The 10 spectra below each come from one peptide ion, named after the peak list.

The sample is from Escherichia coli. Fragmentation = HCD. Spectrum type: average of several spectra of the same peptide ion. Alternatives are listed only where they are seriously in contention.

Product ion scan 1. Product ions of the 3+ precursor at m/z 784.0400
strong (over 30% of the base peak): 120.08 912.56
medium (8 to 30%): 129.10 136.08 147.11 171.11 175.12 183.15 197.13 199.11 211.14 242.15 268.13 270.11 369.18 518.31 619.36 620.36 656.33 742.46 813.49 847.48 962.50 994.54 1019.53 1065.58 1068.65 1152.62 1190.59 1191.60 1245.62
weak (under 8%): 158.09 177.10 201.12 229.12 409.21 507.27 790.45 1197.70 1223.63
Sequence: ELTTVM(ox)SN(deam)SFGFGGTNATLVMR
Reliability: strong
Peak identities:
120.08: immonium F
158.09: y1-NH3
175.12: y1
518.31: y4
619.36: y5
962.50: y9
1019.53: y10
1223.63: y12

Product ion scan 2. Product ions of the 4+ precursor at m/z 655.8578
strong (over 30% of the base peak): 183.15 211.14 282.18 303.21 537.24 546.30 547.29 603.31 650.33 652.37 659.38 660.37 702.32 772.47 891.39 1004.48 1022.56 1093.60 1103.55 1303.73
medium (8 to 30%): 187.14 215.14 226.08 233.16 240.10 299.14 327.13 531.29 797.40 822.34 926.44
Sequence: ENTQEVHAIVPVPIASYLLNEKR
Reliability: strong
Peak identities:
183.15: internal-PI-CO
211.14: internal-PI
226.08: b2-H2O
282.18: internal-PIA
303.21: y2
327.13: b3-H2O
546.30: y4
652.37: y11++
659.38: y5
660.37: y5 M+1
772.47: y6
891.39: b8-H2O
1004.48: b9-H2O
1022.56: y8
1093.60: y9
1103.55: b10-H2O
1303.73: y11

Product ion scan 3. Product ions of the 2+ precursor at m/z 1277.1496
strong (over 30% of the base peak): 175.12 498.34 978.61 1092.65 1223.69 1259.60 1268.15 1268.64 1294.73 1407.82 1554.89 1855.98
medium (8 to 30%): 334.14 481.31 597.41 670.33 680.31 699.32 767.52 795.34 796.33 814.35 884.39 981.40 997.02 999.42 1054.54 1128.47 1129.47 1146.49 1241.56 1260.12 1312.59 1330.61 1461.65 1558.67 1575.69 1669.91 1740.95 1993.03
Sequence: EFGINHDADFLAMNPNGLVPLLR
Reliability: very strong
Peak identities:
175.12: y1
334.14: b3
481.31: y4-NH3
498.34: y4
597.41: y5
680.31: b6-H2O
767.52: y7
795.34: b7-H2O
796.33: b7-NH3
884.39: b8
978.61: y9
981.40: b9-H2O
997.02: y18++
999.42: b9
1092.65: y10
1128.47: b10-H2O
1129.47: b10-NH3
1146.49: b10
1223.69: y11
1241.56: b11-H2O
1268.15: p-H2O++
1268.64: p-NH3++
1294.73: y12
1312.59: b12-H2O
1330.61: b12
1407.82: y13
1461.65: b13
1554.89: y14
1558.67: b14-NH3
1575.69: b14
1669.91: y15
1740.95: y16
1855.98: y17
1993.03: y18

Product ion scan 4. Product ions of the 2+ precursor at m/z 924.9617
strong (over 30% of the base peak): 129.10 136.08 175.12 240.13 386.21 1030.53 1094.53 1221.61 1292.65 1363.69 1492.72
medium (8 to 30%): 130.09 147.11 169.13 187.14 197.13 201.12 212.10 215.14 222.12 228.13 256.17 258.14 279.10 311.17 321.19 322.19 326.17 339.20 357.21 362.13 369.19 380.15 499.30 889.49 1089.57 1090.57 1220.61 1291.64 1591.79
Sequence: EKVEAAMAELN(deam)YIPNR
Reliability: very strong
Peak identities:
136.08: immonium Y
175.12: y1
212.10: internal-PN
240.13: b2-H2O
258.14: b2
279.10: internal-N(deam)Y
339.20: b3-H2O
357.21: b3
369.19: y3-NH3
386.21: y3
499.30: y4
1090.57: y9
1221.61: y10
1292.65: y11
1363.69: y12
1492.72: y13
1591.79: y14

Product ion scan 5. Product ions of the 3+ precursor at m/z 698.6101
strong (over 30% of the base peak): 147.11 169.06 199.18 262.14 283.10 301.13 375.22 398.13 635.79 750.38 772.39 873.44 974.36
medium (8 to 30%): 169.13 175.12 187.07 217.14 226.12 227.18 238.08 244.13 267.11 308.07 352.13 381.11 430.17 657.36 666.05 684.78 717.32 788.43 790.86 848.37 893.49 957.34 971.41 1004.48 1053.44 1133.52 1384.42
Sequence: EGNDFYHEMTDS(ph)NVIDK
Reliability: very strong
Peak identities:
147.11: y1
169.06: b2-H2O
187.07: b2
244.13: y2-H2O
262.14: y2
267.11: internal-HE
283.10: b3-H2O
301.13: internal-YH
375.22: y3
398.13: b4-H2O
430.17: internal-YHE
635.79: y11-H3PO4++
657.36: y6-H3PO4
684.78: y11++
717.32: y12-H3PO4++
772.39: y7-H3PO4
790.86: y13-H3PO4++
848.37: y14-H3PO4++
873.44: y8-H3PO4
971.41: y8
974.36: b16++
1004.48: y9-H3PO4
1133.52: y10-H3PO4

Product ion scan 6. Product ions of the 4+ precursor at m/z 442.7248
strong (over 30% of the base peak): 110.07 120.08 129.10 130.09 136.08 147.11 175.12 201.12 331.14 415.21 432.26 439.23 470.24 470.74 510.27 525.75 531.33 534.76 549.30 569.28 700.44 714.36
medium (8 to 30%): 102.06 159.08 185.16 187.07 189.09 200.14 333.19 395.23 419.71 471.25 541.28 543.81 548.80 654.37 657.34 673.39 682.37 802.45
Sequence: EFRPGIETTERNYR
Reliability: strong
Peak identities:
102.06: a1
120.08: immonium F
136.08: immonium Y
175.12: y1
415.21: b7++
419.71: y6++
470.24: y7++
470.74: y7++ M+1
471.25: y7++ M+2
525.75: y8-H2O++
534.76: y8++
569.28: b5-H2O
682.37: b6-H2O

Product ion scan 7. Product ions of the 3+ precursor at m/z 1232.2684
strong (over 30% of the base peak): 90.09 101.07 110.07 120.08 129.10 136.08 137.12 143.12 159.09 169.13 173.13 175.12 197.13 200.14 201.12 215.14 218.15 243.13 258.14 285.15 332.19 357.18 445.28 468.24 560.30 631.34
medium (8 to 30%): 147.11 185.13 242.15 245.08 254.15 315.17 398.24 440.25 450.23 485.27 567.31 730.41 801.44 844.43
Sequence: EDIKVAVVGAM(ox)SGPVAQYGDQEFTGAEQAVADINAK
Reliability: strong
Peak identities:
101.07: immonium Q
120.08: immonium F
129.10: y1-H2O
136.08: immonium Y
147.11: y1
200.14: y2-H2O
201.12: y2-NH3
218.15: y2
242.15: internal-AVA
245.08: b2
254.15: internal-GPV
315.17: y3-NH3
332.19: y3
357.18: internal-AVAD
445.28: y4
468.24: b4-H2O
560.30: y5
567.31: b5-H2O
631.34: y6
730.41: y7
801.44: y8

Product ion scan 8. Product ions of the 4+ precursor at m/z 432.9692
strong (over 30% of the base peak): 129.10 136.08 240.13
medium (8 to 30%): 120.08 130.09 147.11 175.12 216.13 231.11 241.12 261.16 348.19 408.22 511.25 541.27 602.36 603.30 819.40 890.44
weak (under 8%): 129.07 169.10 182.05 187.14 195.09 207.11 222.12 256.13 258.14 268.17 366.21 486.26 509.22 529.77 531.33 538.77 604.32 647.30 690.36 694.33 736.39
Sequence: EKPAVLGHDEAAYSKN
Reliability: strong
Peak identities:
136.08: immonium Y
169.10: b3-H2O++
195.09: internal-GH
216.13: internal-SK
240.13: b2-H2O
241.12: b2-NH3
256.13: y4++
258.14: b2
261.16: y2
268.17: internal-PAV
348.19: y3
408.22: b4-H2O
509.22: y9-NH3++
511.25: y4
529.77: b10-H2O++
538.77: b10++

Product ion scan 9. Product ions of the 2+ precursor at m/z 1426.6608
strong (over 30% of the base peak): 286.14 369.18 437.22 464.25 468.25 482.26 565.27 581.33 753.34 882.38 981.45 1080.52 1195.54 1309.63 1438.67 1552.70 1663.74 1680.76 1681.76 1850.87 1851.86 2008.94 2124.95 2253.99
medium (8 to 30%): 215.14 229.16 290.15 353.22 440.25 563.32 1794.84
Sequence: EGVITVEEGSGLEN(deam)ELDVVEGMQFDR
Reliability: very strong
Peak identities:
215.14: internal-IT
286.14: b3
290.15: y2
437.22: y3
482.26: b5-H2O
565.27: y4
581.33: b6-H2O
753.34: y6
882.38: y7
981.45: y8
1080.52: y9
1195.54: y10
1552.70: y13
1663.74: y14-H2O
1681.76: y14
1794.84: y15
2124.95: y19
2253.99: y20

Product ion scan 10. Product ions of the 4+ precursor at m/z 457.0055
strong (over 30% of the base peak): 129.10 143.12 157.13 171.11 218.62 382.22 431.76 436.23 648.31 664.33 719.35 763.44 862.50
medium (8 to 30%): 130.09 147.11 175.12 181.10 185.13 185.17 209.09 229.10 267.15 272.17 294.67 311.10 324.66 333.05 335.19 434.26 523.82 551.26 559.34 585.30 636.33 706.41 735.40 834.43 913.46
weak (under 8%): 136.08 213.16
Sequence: E(pyro)PARPM(ox)VAIVGGSKVSTK
Reliability: very strong
Peak identities:
129.10: y1-H2O
130.09: y1-NH3
143.12: internal-VA-CO
147.11: y1
157.13: internal-AI-CO
171.11: internal-VA
181.10: a2
185.13: internal-AI
185.17: internal-IV-CO
209.09: b2
213.16: internal-IV
218.62: b4++
267.15: b5++
335.19: y3
382.22: y8++
431.76: y9++
434.26: y4
436.23: b4
523.82: y11++
706.41: y7
763.44: y8
862.50: y9